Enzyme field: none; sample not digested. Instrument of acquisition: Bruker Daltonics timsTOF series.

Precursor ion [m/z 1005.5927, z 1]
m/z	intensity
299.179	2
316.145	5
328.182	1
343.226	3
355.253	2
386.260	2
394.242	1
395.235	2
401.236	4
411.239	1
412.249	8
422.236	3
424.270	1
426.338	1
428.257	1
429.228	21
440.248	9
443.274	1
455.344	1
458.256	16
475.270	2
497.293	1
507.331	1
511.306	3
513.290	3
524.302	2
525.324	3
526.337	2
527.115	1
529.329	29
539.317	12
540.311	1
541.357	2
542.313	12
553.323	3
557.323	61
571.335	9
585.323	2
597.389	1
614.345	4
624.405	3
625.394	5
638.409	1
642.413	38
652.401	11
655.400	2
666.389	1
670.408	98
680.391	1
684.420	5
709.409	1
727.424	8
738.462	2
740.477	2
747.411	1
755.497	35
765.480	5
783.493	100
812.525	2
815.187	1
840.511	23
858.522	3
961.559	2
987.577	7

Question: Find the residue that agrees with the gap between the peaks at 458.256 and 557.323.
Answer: A difference of 99.067 is observed; it matches valine (V), residue mass 99.068.

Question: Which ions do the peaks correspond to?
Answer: int. TDV (316.145), int. DVI (328.182), b3 (343.226), int. ITDV (429.228), b4-H2O (440.248), b4 (458.256), a5 (529.329), b5-H2O (539.317), b5-H2O iso1 (540.311), b5 (557.323), a6 (642.413), b6-H2O (652.401), b6 (670.408), a7 (755.497), b7-H2O (765.480), b7 (783.493), a8 (812.525), b8 (840.511), parent-H2O (987.577)

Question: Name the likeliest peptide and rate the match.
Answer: KITDVIIGF (0.99)